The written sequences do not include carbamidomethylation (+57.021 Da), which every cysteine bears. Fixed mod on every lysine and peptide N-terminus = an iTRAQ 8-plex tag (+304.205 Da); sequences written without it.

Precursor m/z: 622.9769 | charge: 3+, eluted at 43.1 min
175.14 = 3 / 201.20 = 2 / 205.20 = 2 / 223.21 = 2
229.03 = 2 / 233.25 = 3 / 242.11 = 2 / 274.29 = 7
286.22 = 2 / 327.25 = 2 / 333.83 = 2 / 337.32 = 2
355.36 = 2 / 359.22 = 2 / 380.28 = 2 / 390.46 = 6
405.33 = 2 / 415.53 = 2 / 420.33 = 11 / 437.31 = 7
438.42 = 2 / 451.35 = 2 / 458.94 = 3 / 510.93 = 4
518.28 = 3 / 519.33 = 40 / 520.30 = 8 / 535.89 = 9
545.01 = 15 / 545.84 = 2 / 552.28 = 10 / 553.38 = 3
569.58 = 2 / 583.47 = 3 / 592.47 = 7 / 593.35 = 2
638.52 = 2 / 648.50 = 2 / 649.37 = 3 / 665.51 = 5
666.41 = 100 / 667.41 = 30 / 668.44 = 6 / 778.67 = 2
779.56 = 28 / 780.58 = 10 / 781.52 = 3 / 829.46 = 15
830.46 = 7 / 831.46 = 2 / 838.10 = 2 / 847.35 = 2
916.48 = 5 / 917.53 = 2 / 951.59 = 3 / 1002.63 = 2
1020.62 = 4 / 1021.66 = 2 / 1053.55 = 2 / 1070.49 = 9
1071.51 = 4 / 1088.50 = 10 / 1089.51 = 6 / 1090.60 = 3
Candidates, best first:
1) DVFLN[+0.9840]GSYNDYVR - 85%
2) DVFLNGSYN[+0.9840]DYVR - 10%
The site of the modification is ambiguous.
Mods: deamidation on N5 | Share of listed intensity explained: 73% | Cleavages seen: 9 of 12 | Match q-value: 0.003
Labelled peaks, taking the likeliest candidate:
* 175.14 = y(1)
* 274.29 = y(2)
* 420.33 = b(1)
* 437.31 = y(3)
* 438.42 = y(3) isotope
* 458.94 = y(7)++
* 510.93 = b(7)-H2O++
* 519.33 = b(2)
* 520.30 = b(2) isotope
* 535.89 = y(9)-H2O++
* 545.01 = y(9)++
* 552.28 = y(4)
* 553.38 = y(4) isotope
* 666.41 = y(5) or b(3)
* 779.56 = b(4)
* 780.58 = b(4) isotope
* 829.46 = y(6)
* 830.46 = y(6) isotope
* 838.10 = b(12)-H2O++
* 916.48 = y(7)
* 917.53 = y(7) isotope
* 951.59 = b(6)
* 1020.62 = b(7)-H2O
* 1021.66 = b(7)-H2O isotope
* 1070.49 = y(9)-H2O
* 1088.50 = y(9)
* 1089.51 = y(9) isotope

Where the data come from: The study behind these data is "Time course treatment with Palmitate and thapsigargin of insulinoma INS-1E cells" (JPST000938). Organism: Rattus rattus. Experimental condition: material: INS-1E insulinoma cells; strain: INS-1E. Enzyme: trypsin. The spectra come from LTQ Orbitrap Velos, and fragmentation was by CID. Fragment tolerance: 0.5 m/z.